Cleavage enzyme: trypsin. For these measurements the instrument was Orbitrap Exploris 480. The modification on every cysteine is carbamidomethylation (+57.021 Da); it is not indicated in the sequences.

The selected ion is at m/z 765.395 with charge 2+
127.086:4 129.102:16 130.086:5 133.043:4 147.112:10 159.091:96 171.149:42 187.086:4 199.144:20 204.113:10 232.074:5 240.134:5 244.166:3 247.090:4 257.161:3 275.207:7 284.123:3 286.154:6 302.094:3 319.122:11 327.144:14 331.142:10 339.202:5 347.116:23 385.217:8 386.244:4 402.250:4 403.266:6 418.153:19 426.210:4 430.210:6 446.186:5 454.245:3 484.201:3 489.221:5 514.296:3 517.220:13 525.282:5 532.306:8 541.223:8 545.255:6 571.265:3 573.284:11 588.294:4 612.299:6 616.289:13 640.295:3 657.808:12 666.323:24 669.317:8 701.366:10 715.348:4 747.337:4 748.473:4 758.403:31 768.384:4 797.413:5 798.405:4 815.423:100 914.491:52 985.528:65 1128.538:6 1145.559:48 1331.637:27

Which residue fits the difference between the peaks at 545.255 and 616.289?
Taking the difference yields 71.034, in agreement with alanine (A), residue mass 71.037.

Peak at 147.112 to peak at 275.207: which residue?
The separation is 128.095, consistent with lysine (K) at residue mass 128.095.

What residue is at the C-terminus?
The residue is lysine (K).

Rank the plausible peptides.
VVWCAVGPEEQKK - 0.99

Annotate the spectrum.
129.102 y1-H2O; 130.086 y1-NH3; 133.043 imm(C(cam)); 147.112 y1; 159.091 imm(W); 171.149 a2; 199.144 b2; 232.074 int CA; 257.161 int QK; 275.207 y2; 284.123 int GPE; 286.154 int VW; 319.122 int WC-CO; 331.142 int CAV; 347.116 int WC; 403.266 y3; 418.153 int WCA; 446.186 int VWC; 484.201 int PEEQ; 514.296 y4-H2O; 517.220 int VWCA; 532.306 y4; 545.255 b4; 573.284 y10^2; 588.294 a5; 612.299 int PEEQK; 616.289 b5; 657.808 y11-NH3^2; 666.323 y11^2; 758.403 y6; 797.413 y7-H2O; 798.405 y7-NH3; 815.423 y7; 914.491 y8; 985.528 y9; 1128.538 y10-NH3; 1145.559 y10; 1331.637 y11

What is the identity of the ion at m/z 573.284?
Ion y10^2 is the peak at m/z 573.284: the last 10 residues (CAVGPEEQKK), charge 2+.